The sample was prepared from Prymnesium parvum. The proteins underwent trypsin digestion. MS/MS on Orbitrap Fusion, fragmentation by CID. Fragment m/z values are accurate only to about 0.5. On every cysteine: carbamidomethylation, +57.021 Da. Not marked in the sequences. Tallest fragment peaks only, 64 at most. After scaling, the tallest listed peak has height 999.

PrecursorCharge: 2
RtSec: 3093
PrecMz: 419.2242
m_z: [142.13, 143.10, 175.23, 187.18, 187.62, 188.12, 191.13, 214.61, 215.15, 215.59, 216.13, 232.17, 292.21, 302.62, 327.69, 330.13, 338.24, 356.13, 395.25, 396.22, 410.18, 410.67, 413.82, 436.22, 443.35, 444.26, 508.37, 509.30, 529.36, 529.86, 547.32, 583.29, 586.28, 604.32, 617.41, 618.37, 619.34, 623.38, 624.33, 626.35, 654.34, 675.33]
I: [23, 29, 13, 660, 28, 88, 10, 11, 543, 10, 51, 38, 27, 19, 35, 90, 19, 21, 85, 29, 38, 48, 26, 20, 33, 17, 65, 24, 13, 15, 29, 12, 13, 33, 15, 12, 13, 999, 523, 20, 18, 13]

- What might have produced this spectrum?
  TIDLYGR
Match confidence: 0.95

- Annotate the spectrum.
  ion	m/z
y2+	232.17
y3+	395.25
y4+	508.37
y5+	623.38
b2+	215.15
b3+	330.13
b4+	443.35
a2+	187.18
y3+ iso1	396.22
y4+ iso1	509.30
y5+ iso1	624.33

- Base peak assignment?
  Peak m/z 623.38 -> y5+: the last 5 residues (DLYGR), charge 1+.

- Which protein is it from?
  EF-hand domain-containing protein 1 (AB1Y20_007669, A0AB34IVV9), residues 185 to 191.